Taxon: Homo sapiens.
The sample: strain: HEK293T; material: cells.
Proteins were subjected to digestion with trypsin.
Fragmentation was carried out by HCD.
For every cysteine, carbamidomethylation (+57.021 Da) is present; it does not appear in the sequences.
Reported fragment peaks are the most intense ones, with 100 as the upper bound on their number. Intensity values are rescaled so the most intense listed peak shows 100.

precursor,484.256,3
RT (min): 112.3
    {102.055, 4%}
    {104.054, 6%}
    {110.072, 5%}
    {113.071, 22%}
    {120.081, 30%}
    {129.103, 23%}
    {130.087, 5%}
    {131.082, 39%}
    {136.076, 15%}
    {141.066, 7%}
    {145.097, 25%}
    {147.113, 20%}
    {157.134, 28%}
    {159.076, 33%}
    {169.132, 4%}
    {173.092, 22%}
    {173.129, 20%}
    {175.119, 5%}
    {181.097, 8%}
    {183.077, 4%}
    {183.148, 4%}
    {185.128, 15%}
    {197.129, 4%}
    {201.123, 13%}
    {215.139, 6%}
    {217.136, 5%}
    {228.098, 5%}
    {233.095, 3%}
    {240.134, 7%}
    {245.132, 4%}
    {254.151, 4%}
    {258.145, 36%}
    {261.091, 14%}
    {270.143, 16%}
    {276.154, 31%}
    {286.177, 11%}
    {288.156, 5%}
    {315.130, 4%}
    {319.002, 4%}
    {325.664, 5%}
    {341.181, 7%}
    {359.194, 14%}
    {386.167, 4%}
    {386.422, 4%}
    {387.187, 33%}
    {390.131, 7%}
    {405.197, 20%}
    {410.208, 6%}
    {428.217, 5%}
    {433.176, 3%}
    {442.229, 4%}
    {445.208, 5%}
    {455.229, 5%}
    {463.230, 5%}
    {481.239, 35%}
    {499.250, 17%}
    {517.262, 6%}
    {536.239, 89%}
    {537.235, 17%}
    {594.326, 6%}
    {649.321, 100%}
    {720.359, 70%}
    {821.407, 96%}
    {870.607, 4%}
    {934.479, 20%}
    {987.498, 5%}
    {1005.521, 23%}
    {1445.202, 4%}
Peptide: GTSSIAITALMEEK (secure, 99%)
Elemental formula: C61H107N15O23S; Calculated monoisotopic mass: 1449.7385 Da; Matched intensity: 81%; Measured neutral mass: 1449.746 Da; Order taken from the database: G1-T2, S3-I5
Matched peaks: 102.055 [imm E], 104.054 [imm M], 129.103 [y1-H2O], 130.087 [y1-NH3], 131.082 [a2], 141.066 [b2-H2O], 145.097 [internal-TA-CO], 147.113 [y1], 157.134 [internal-IA-CO], 159.076 [b2], 173.092 [internal-TA], 173.129 [internal-SI-CO], 185.128 [internal-IA], 197.129 [internal-IT-H2O], 201.123 [internal-SI], 215.139 [internal-IT], 217.136 [internal-LM-CO], 228.098 [b3-H2O], 233.095 [internal-ME-CO], 245.132 [internal-LM], 258.145 [y2-H2O], 261.091 [internal-ME], 270.143 [internal-SSI-H2O], 276.154 [y2], 286.177 [internal-AIT], 288.156 [internal-SSI], 315.130 [b4-H2O], 359.194 [internal-SSIA], 387.187 [y3-H2O], 390.131 [internal-MEE], 405.197 [y3], 428.217 [b5-H2O], 445.208 [internal-ALME], 499.250 [b6-H2O], 517.262 [b6], 536.239 [y4], 594.326 [y11-H2O^2], 649.321 [y5], 720.359 [y6], 821.407 [y7], 934.479 [y8], 1005.521 [y9]